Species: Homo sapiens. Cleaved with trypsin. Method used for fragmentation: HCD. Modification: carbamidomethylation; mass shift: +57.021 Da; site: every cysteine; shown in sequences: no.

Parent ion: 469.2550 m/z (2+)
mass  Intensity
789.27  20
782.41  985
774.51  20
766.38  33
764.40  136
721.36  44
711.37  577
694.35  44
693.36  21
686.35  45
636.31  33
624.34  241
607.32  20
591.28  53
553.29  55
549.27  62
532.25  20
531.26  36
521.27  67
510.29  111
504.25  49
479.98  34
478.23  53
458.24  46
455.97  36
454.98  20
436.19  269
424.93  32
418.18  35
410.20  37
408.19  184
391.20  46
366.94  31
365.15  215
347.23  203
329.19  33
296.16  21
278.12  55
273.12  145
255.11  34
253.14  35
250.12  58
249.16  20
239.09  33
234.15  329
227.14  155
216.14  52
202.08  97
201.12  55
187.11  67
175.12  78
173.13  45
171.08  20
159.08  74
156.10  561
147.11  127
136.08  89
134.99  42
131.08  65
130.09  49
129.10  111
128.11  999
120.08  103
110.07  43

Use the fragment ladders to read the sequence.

The neutral mass is 936.495 Da for the 2+ precursor at m/z 469.2550.

Reading the y ions from the C-terminus, with water plus a proton (19.018) as the start:
y1 147.11: +128.09 = K
y2 234.15: +87.04 = S
y3 347.23: +113.08 = L/I
y4 510.29: +163.06 = Y
y5 624.34: +114.05 = N
y6 711.37: +87.03 = S
y7 782.41: +71.04 = A
End of the y ladder to MH+: 155.09 = L/I with the terminal +42.01

b series read N-terminus first; origin at a proton (1.007):
b1 156.10: +155.09 = L/I with the terminal +42.01
b2 227.14: +71.04 = A
b? 591.28: +364.14 = unidentified residues
Delta mass, final b ion to full peptide (MH+ minus water): 328.21 = unidentified residues

[Acetyl]-LASNYISK is the matched peptide, and its calculated mass is 936.492 Da. The ladders do not distinguish L from I.

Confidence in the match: very high
Fragment ions:
* 128.11 = a1
* 129.10 = y1-H2O
* 130.09 = y1-NH3
* 131.08 = int. AS-CO
* 136.08 = imm Y
* 147.11 = y1
* 156.10 = b1
* 159.08 = int. AS
* 173.13 = int. IS-CO
* 201.12 = int. IS
* 202.08 = int. SN
* 216.14 = y2-H2O
* 227.14 = b2
* 234.15 = y2
* 250.12 = int. NY-CO
* 255.11 = int. ASN-H2O
* 273.12 = int. ASN
* 278.12 = int. NY
* 296.16 = b3-H2O
* 347.23 = y3
* 365.15 = int. SNY
* 391.20 = int. NYI
* 410.20 = b4-H2O
* 436.19 = int. ASNY
* 478.23 = int. SNYI
* 510.29 = y4
* 591.28 = b5
* 607.32 = y5-NH3
* 624.34 = y5
* 693.36 = y6-H2O
* 711.37 = y6
* 764.40 = y7-H2O
* 782.41 = y7